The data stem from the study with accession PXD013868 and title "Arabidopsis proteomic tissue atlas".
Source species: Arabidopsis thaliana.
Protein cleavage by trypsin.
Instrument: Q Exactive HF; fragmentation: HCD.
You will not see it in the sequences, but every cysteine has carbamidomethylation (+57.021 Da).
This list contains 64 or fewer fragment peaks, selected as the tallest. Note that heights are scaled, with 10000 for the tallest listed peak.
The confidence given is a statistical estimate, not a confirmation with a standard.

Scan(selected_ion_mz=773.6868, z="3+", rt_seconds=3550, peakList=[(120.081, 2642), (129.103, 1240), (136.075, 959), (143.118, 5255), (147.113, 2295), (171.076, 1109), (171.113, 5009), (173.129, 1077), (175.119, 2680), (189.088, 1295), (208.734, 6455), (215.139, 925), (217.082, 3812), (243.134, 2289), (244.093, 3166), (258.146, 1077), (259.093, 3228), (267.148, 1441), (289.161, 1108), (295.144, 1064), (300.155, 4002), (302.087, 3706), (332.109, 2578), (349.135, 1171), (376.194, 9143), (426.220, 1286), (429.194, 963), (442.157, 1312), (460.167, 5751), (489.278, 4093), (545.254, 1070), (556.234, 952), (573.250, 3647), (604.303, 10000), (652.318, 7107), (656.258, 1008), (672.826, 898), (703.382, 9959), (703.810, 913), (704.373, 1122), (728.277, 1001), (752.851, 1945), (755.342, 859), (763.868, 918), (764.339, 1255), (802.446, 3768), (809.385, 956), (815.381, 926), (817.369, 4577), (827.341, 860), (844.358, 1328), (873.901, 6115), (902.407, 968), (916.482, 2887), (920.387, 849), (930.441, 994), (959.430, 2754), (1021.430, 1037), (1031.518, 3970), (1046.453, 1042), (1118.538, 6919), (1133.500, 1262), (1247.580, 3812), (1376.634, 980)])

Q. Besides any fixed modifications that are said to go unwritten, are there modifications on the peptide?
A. The answer is no.

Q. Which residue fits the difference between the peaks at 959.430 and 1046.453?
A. Between the peaks lies a gap of 87.023, matching serine (S), for which the residue mass is 87.032.

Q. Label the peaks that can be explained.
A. 175.119 = y1, 426.220 = y3, 652.318 = y5, 902.407 = y7, 959.430 = y8, 1046.453 = y9, 1133.500 = y10, 752.851 = y14++, 817.369 = y15++, 873.901 = y16++, 930.441 = y17++, 217.082 = b2, 332.109 = b3, 460.167 = b4, 573.250 = b5, 815.381 = b7, 442.157 = b4-H2O, 556.234 = b5-NH3, 189.088 = a2, 545.254 = a5, 258.146 = internal VAS, 136.075 = Imm-Y

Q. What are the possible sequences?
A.
* TDDQIIEVASNSSGSYPENHR (firm)
Probable second peptide in the scan: GLEESDNVVDISNR [z=2] - 171.113 = b2, 289.161 = y2, 300.155 = b3, 376.194 = y3, 489.278 = y4, 604.303 = y5, 802.446 = y7, 916.482 = y8, 1031.518 = y9, 1118.538 = y10, 1247.580 = y11, 1376.634 = y12